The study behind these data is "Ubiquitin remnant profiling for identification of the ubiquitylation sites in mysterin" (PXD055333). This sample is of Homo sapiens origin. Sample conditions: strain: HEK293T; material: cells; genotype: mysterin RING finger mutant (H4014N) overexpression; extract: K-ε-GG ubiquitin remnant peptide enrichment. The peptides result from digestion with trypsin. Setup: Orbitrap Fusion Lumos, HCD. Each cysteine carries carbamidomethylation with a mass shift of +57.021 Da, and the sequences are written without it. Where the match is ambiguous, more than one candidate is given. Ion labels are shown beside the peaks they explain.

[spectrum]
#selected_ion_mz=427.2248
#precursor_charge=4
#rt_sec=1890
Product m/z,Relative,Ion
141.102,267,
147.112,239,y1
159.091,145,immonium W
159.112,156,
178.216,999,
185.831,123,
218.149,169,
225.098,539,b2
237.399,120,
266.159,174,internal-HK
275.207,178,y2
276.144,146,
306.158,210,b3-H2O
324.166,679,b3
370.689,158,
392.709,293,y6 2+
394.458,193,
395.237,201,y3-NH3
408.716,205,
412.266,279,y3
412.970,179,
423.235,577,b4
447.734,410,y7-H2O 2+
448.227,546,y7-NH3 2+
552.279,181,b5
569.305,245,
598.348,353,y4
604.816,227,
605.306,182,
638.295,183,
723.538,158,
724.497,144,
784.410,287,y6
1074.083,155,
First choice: HSVVEK[+114.0429]QGEWHKK
Est. probability: 99%
Mods: a diglycine remnant of ubiquitin on K6
Formula: C75H116N24O22
Precursor error: +0.3 ppm
Explained intensity: 57%
Cleavages seen: 9 of 12
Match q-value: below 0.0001
Neutral mass: 1704.870 Da
Order not shown by the fragments: H1-S2, K6-Q7, G8-E9